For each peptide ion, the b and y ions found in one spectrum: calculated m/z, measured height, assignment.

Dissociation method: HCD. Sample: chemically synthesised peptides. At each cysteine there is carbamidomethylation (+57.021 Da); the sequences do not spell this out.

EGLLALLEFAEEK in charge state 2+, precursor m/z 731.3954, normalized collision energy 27
187.071	16	b2
276.155	10	y2
300.155	32	b3
405.198	7	y3
413.239	8	b4
484.277	28	b5
597.361	18	b6
623.304	13	y5
710.445	7	b7
752.346	51	y6
865.430	100	y7
978.514	67	y8
1049.551	63	y9
1162.635	22	y10

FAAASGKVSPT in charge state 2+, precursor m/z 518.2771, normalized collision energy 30
217.118	38	y2
219.113	100	b2
290.150	50	b3
304.150	8	y3
361.187	7	b4
373.706	2	y8^2+
409.224	1	y9^2+
448.219	2	b5
531.314	4	y5
588.335	14	y6
675.367	35	y7
732.404	3	b8
746.404	24	y8
817.441	41	y9
819.436	8	b9
888.479	8	y10

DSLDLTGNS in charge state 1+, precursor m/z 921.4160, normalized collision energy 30
203.066	30	b2
220.093	11	y2
277.114	17	y3
316.150	35	b3
378.162	15	y4
431.177	100	b4
544.261	21	b5
645.309	18	b6
702.330	8	b7

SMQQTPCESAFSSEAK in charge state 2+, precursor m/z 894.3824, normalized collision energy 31
147.113	1	y1
218.150	7	y2
219.080	9	b2
347.138	15	b3
434.225	5	y4
475.197	6	b4
521.257	11	y5
558.237	6	y10^2+
576.245	14	b5
606.764	13	y11^2+
657.288	2	y12^2+
668.325	11	y6
739.362	8	y7
826.394	10	y8
955.437	9	y9
1115.467	9	y10
1212.520	100	y11
1313.568	22	y12
1441.626	5	y13

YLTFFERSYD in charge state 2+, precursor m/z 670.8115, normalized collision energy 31
277.155	38	b2
297.108	2	y2
378.202	12	b3
482.214	2	y7^2+
540.241	9	y4
669.284	15	y5
816.352	50	y6
957.483	2	b7
963.421	41	y7
1044.515	4	b8
1064.468	100	y8
1177.552	8	y9

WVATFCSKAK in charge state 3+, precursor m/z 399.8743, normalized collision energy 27
147.113	37	y1
218.150	12	y2
286.155	18	b2
297.157	14	y5^2+
346.245	10	y3
357.192	4	b3
370.692	48	y6^2+
421.215	62	y7^2+
433.277	50	y4
456.734	65	y8^2+
506.268	28	y9^2+
593.308	100	y5
740.376	75	y6
841.424	41	y7
912.461	18	y8

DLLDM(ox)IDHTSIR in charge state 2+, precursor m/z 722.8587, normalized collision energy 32
175.119	29	y1
229.118	100	b2
288.203	7	y2
342.202	15	b3
364.688	2	y6^2+
375.235	24	y3
421.230	8	y7^2+
457.229	22	b4
476.283	36	y4
494.748	28	y8^2+
552.261	43	y9^2+
604.265	15	b5
608.803	62	y10^2+
613.342	86	y5
665.345	15	y11^2+
717.349	2	b6
728.369	86	y6
832.376	2	b7
841.453	48	y7
969.435	3	b8
988.488	17	y8
1070.482	2	b9
1103.515	43	y9
1157.514	2	b10
1216.599	12	y10
1270.598	1	b11

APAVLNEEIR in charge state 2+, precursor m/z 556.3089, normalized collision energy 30
169.097	50	b2
175.119	8	y1
240.134	43	b3
288.203	16	y2
339.203	23	b4
387.211	2	y6^2+
417.246	6	y3
452.287	7	b5
520.790	100	y9^2+
546.288	11	y4
566.330	1	b6
660.331	50	y5
773.415	92	y6
824.415	2	b8
872.484	47	y7
943.521	62	y8
1040.573	5	y9

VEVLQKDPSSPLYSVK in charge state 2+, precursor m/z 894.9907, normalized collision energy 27
147.113	10	y1
229.118	46	b2
246.181	8	y2
328.187	64	b3
333.213	21	y3
441.271	22	b4
496.277	11	y4
569.329	21	b5
590.814	1	b11^2+
610.830	6	y11^2+
647.356	3	b12^2+
674.859	9	y12^2+
697.424	8	b6
706.413	21	y6
728.888	2	b13^2+
731.401	25	y13^2+
772.404	5	b14^2+
780.935	40	y14^2+
793.445	7	y7
812.451	58	b7
845.457	8	y15^2+
880.477	6	y8
977.530	100	y9
996.536	3	b9
1083.568	8	b10
1092.557	57	y10
1220.652	39	y11
1293.705	5	b12
1348.711	17	y12
1456.768	4	b13
1461.795	6	y13
1543.800	2	b14

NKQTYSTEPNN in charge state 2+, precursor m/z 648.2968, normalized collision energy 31
133.061	8	y1
243.145	6	b2
247.104	14	y2
344.156	100	y3
371.204	6	b3
472.251	6	b4
473.199	4	y4
635.315	10	b5
661.279	3	y6
722.347	4	b6
823.394	4	b7
952.437	24	b8
1163.533	4	b10

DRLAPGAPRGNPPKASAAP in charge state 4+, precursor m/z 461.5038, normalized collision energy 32
116.071	100	y1
187.108	6	y2
272.135	2	b2
341.188	1	b7^2+
369.200	1	b11^3+
385.219	2	b3
456.257	6	b4
467.764	1	b9^2+
496.275	2	b10^2+
500.279	7	b15^3+
529.290	4	b16^3+
544.309	3	y6
552.969	4	b17^3+
553.309	54	b5
576.648	3	b18^3+
581.820	2	y12^2+
601.823	8	b12^2+
610.331	4	b6
650.349	3	b13^2+
681.368	2	b7
694.376	4	y15^2+
714.397	10	b14^2+
749.916	9	b15^2+
786.436	1	y17^2+

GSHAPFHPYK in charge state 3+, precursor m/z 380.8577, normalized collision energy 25
145.061	8	b2
147.113	18	y1
204.118	20	y3^2+
272.648	11	y4^2+
282.120	20	b3
310.176	26	y2
346.182	3	y5^2+
353.157	26	b4
367.672	41	b7^2+
394.708	38	y6^2+
407.229	100	y3
416.198	7	b8^2+
430.227	32	y7^2+
450.210	7	b5
497.730	8	b9^2+
498.756	19	y8^2+
544.288	8	y4
597.278	23	b6
691.356	9	y5
734.337	10	b7
788.409	15	y6
859.446	3	y7

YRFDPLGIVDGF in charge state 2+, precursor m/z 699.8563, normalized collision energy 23
166.086	17	y1
223.108	26	y2
320.172	2	b2
338.135	30	y3
425.216	5	b7^2+
437.203	41	y4
467.240	1	b3
481.758	42	b8^2+
531.293	16	b9^2+
550.287	4	y5
582.267	18	b4
588.806	15	b10^2+
607.309	8	y6
617.317	14	b11^2+
679.320	2	b5
792.404	25	b6
817.445	9	y8
849.425	27	b7
962.509	100	b8
1061.578	49	b9
1079.541	2	y10
1176.605	19	b10
1233.626	9	b11

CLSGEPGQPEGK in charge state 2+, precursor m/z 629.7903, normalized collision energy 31
147.113	10	y1
204.134	21	y2
274.122	51	b2
333.177	2	y3
361.154	19	b3
418.175	4	b4
430.230	81	y4
547.218	12	b5
615.310	6	y6
712.362	100	y7
829.351	9	b8
841.405	4	y8
898.427	19	y9
985.458	83	y10
1098.543	3	y11